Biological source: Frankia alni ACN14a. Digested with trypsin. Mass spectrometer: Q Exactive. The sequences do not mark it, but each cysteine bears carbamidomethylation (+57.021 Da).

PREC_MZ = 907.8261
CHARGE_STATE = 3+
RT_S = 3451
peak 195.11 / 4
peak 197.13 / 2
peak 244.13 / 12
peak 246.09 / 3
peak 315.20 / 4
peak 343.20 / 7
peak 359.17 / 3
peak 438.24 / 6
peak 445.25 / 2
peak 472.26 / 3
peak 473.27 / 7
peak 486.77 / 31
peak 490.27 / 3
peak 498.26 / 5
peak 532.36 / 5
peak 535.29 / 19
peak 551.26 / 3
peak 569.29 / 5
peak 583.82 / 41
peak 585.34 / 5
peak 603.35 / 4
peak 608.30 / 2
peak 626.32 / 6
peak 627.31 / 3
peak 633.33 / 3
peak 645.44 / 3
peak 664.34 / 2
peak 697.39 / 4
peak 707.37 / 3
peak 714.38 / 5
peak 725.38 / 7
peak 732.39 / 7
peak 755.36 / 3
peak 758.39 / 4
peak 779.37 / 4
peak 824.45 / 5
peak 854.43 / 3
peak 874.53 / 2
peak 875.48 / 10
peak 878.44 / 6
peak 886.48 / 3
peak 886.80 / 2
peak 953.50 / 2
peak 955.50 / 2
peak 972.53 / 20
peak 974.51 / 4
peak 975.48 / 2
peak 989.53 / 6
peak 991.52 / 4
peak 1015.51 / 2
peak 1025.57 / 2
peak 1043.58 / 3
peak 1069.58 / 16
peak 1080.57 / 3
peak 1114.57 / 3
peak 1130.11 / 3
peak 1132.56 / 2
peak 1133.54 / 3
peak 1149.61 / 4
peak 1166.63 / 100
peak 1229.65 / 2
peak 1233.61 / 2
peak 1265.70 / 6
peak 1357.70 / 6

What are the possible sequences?
TAAVFLEPTLGEAGVVPPPPGYLAQAR, 0.99

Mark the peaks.
PP internal = 195.11, VP internal = 197.13, b3 = 244.13, a4 = 315.20, b4 = 343.20, y8++ = 438.24, y4 = 445.25, b5-H2O = 472.26, y9++ = 486.77, b5 = 490.27, PTLGE internal = 498.26, y10++ = 535.29, PTLGEA internal = 569.29, y11++ = 583.82, b6-H2O = 585.34, b6 = 603.35, b7-H2O = 714.38, b7 = 732.39, y8 = 875.48, y9-NH3 = 955.50, y9 = 972.53, b10-H2O = 1025.57, b10 = 1043.58, y10 = 1069.58, y11-NH3 = 1149.61, y11 = 1166.63, b12 = 1229.65, y12 = 1265.70, b14 = 1357.70

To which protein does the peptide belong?
Acetylornithine aminotransferase (argD, Q0RFA9), residues 187 to 213.

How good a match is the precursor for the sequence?
The deviation from the calculated m/z of 907.8252 is +1.0 ppm.